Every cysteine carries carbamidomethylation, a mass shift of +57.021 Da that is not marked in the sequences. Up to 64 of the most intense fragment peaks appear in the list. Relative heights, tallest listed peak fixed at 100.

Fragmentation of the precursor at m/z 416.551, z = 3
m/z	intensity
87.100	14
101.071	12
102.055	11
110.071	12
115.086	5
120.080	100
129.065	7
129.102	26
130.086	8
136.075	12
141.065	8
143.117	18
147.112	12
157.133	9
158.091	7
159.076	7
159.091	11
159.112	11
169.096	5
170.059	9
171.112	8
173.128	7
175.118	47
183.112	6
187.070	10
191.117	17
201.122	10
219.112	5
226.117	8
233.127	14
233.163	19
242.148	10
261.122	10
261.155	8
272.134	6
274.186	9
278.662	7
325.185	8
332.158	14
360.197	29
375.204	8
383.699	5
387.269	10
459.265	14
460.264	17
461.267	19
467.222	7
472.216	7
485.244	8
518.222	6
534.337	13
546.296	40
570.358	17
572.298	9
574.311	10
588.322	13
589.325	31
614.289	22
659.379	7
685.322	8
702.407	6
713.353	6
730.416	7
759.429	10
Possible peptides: {"ADAPYALSVANR": "99%"}
Modified residues: none
Calculated monoisotopic mass: 1246.6306 Da
Backbone bonds with an ion: 7 of 11
Protein match: Serpin B6 (LOC115569725, A0A671Z396)
Position in protein: 125-136
Species: Sparus aurata
Labelled peaks:
136.075 Imm-Y
158.091 y1-NH3
159.076 a2
175.118 y1
187.070 b2
272.134 y2-NH3
332.158 APY internal
360.197 y3
459.265 y4
518.222 b5
546.296 y5
659.379 y6
730.416 y7

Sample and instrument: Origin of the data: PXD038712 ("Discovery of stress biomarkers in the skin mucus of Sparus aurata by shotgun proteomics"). In terms of species, the sample is from Sparus aurata. Digestion protease: trypsin. Acquired on Q Exactive.